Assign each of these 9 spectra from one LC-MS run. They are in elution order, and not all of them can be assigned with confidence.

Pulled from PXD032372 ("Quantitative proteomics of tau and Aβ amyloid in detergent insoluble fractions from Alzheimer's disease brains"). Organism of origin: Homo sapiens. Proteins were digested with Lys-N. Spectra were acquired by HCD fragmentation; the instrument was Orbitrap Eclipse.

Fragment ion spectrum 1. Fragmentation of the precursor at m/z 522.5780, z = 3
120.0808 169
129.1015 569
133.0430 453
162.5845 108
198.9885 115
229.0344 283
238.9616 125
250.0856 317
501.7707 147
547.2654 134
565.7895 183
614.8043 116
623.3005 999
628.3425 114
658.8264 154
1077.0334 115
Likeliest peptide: KELRGTESTQDAC[+57.0215]A
Match probability: 0.90
Competing matches: none
Ion assignments: 133.04 immonium C(cam), 250.09 y2+, 501.77 b9++, 565.79 b10++, 614.80 b11-NH3++, 623.30 b11++, 658.83 b12++

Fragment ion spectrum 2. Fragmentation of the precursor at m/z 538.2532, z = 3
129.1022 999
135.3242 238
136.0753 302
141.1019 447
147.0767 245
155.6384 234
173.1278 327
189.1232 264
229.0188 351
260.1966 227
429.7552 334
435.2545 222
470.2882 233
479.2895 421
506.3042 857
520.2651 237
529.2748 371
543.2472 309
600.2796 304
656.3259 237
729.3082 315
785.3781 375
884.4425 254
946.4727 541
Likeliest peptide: KDGGNQEVEIARC[+57.0215]H
Match probability: 0.90
Competing matches: none
Ion assignments: 543.25 y4+, 600.28 b6+, 656.33 y5+, 729.31 b7+, 785.38 y6+, 884.44 y7+

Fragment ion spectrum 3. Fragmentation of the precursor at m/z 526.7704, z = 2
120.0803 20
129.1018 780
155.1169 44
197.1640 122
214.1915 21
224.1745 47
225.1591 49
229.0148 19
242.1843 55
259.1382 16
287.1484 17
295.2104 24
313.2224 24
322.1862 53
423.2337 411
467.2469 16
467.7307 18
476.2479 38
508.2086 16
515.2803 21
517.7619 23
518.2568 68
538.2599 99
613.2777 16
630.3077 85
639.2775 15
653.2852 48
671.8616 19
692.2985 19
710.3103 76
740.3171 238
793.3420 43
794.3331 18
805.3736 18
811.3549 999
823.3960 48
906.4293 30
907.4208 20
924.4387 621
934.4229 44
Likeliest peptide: KLASDDFRT
Match probability: 0.99
Competing matches: none
Ion assignments: 120.08 immonium F, 214.19 a2+, 224.17 b2-H2O+, 225.16 b2-NH3+, 242.18 b2+, 259.14 y2-NH3+, 295.21 b3-H2O+, 313.22 b3+, 423.23 y3+, 515.28 b5+, 517.76 prec-H2O++, 518.26 prec-NH3++, 538.26 y4+, 613.28 b6-NH3+, 630.31 b6+, 653.29 y5+, 740.32 y6+, 793.34 y7-H2O+, 794.33 y7-NH3+, 811.35 y7+, 906.43 y8-H2O+, 907.42 y8-NH3+, 924.44 y8+

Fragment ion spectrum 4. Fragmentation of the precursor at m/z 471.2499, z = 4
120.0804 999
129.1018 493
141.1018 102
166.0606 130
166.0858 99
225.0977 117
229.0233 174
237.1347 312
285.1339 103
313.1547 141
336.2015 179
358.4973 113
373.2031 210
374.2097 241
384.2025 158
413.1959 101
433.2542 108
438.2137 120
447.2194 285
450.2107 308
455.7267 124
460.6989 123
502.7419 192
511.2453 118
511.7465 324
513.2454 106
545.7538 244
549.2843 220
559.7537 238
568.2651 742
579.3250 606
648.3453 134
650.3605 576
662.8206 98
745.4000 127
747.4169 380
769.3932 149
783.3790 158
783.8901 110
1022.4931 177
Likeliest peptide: KLSHEGPGSELPAGALYR
Match probability: 0.90
Competing matches: none
Ion assignments: 374.21 y7++, 433.25 y3-H2O+, 438.21 b9-H2O++, 447.22 b9++, 502.74 b10-H2O++, 511.75 b10++, 579.33 y5+, 650.36 y6+, 747.42 y7+, 1022.49 b10+

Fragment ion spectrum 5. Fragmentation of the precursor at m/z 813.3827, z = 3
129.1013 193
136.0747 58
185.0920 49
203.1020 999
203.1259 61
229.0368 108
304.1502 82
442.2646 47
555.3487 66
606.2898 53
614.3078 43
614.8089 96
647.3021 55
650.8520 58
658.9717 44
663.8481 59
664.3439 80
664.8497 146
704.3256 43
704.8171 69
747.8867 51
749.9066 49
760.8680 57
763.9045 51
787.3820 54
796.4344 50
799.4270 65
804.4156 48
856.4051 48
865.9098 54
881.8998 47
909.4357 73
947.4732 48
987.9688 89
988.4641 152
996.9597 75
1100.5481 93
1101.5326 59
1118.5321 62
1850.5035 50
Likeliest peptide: KLEAIEDDSVKETDSSSASAATPS
Match probability: 0.90
Competing matches: none
Ion assignments: 185.09 y2-H2O+, 203.10 y2+, 304.15 y3+, 442.26 b4+, 555.35 b5+, 787.38 b14++, 799.43 b7+, 865.91 b16-NH3++, 987.97 b19-H2O++, 988.46 b19-H2O++ isotope, 996.96 b19++, 1100.55 b10+, 1118.53 b22++

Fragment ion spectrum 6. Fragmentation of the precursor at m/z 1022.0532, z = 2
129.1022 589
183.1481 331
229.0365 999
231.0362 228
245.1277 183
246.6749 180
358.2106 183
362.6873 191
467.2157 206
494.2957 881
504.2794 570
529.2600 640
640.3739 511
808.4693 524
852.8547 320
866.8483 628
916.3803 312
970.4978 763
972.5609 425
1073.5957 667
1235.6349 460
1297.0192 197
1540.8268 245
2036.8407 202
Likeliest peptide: KAGAQALPAPPAPPGSQPFLQ
Match probability: 0.60
Competing matches: other (prob. 0.40)
Ion assignments: 358.21 internal PFL, 504.28 y4+, 640.37 b7+, 808.47 b9+, 970.50 y9+, 1073.60 b12+, 1235.63 y12+

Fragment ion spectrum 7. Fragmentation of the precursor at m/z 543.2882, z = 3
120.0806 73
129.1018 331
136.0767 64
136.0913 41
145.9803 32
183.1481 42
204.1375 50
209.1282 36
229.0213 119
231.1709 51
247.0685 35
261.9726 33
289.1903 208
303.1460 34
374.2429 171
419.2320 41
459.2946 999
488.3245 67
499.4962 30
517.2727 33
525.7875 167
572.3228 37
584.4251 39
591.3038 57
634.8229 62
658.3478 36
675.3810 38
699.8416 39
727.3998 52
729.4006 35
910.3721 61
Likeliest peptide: KFLVPDHVNMSELV
Match probability: 0.90
Competing matches: none
Ion assignments: 120.08 immonium F, 231.17 y2+, 419.23 b7++, 488.32 b4+, 517.27 b9-NH3++, 525.79 b9++, 591.30 b10++, 634.82 b11++

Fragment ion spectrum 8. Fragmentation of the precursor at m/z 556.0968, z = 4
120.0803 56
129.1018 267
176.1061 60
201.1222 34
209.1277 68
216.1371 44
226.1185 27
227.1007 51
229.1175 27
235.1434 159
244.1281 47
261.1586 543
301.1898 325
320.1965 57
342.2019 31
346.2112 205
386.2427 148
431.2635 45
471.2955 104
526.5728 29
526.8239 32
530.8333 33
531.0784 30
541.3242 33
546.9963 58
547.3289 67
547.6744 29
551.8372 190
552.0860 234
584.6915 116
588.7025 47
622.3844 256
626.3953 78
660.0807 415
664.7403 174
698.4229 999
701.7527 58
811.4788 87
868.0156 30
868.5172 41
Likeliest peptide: KDIILPFRVIPLVREVGRT
Match probability: 0.90
Competing matches: none
Ion assignments: 120.08 immonium F, 201.12 internal DI-CO, 226.12 b2-H2O+, 227.10 b2-NH3+, 229.12 internal DI, 244.13 b2+, 342.20 internal DII, 471.30 internal ILPF, 547.00 y14+++, 547.33 y14+++ isotope, 551.84 prec-NH3++++, 552.09 prec-NH3++++ isotope, 584.69 y15+++, 622.38 y16+++, 660.08 y17+++, 698.42 y18+++, 811.48 y14-NH3++, 868.02 y15-NH3++, 868.52 y15-NH3++ isotope

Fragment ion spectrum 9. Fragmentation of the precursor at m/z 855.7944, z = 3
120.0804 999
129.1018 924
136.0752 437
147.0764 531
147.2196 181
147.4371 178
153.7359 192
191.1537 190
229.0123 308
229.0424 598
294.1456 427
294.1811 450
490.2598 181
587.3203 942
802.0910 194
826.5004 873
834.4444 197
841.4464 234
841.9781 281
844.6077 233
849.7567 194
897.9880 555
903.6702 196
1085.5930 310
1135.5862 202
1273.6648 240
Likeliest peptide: KVSVTAREDVPTFGPPLPSPPVFQ
Match probability: 0.90
Competing matches: none
Ion assignments: 120.08 immonium F, 147.08 y1+, 294.15 y2+, 294.18 internal PPV, 490.26 y4+, 587.32 y5+, 841.45 b16++, 897.99 b17++, 1085.59 b10+